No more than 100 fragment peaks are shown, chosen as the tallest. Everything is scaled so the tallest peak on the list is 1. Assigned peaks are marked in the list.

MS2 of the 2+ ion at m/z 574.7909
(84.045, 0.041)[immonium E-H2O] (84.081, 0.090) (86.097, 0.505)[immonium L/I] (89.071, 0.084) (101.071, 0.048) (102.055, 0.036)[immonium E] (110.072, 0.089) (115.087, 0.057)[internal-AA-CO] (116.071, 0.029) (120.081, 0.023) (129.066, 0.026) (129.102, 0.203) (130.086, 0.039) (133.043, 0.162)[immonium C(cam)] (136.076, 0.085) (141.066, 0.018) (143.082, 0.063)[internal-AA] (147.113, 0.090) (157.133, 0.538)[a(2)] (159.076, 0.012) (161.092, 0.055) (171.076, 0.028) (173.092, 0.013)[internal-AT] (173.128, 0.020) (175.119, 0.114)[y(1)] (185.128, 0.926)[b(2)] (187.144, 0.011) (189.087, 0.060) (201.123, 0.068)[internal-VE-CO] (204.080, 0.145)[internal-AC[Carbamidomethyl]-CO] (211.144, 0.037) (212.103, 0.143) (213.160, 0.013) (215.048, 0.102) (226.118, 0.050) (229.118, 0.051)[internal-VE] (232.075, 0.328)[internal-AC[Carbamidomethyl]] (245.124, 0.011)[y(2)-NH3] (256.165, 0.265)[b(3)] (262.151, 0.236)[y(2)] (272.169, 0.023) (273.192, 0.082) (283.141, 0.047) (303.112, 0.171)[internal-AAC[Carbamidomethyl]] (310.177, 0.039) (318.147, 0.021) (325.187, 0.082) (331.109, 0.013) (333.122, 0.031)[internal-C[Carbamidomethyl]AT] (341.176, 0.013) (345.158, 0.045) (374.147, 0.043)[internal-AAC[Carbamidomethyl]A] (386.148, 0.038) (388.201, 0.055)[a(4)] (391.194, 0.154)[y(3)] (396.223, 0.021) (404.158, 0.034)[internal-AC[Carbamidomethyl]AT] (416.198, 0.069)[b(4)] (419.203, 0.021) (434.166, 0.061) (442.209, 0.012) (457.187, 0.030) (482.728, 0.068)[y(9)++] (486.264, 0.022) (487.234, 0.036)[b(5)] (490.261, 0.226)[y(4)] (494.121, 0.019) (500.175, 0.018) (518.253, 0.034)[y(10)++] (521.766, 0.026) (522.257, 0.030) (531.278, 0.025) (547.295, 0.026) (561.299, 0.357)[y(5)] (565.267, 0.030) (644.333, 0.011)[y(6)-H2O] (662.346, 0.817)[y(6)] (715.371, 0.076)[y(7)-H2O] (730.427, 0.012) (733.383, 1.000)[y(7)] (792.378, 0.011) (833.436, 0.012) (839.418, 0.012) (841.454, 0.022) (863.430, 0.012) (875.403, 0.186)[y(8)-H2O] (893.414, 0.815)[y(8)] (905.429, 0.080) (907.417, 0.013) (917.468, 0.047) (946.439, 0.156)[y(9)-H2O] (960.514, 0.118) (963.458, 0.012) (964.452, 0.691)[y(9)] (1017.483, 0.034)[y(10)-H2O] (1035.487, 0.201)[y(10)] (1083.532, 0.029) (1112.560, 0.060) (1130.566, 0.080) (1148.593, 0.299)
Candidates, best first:
  LAAC[Carbamidomethyl]ATAVESR (99%)
Chemical formula: C46H81N15O17S
Calculated monoisotopic mass: 1147.5656 Da
Mass error: +1.5 ppm

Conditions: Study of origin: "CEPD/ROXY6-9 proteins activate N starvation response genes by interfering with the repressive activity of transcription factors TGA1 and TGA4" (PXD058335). The sample was taken from Arabidopsis thaliana. Sample details: strain: Col-0; material: root; treatment: biotin 150 µM, 1 h; extract: streptavidin pull-down of biotinylated proteins. The sample was digested using trypsin. Measurements were performed with Q Exactive HF as the instrument. The software merged each recognised isotope cluster into one peak at charge 1.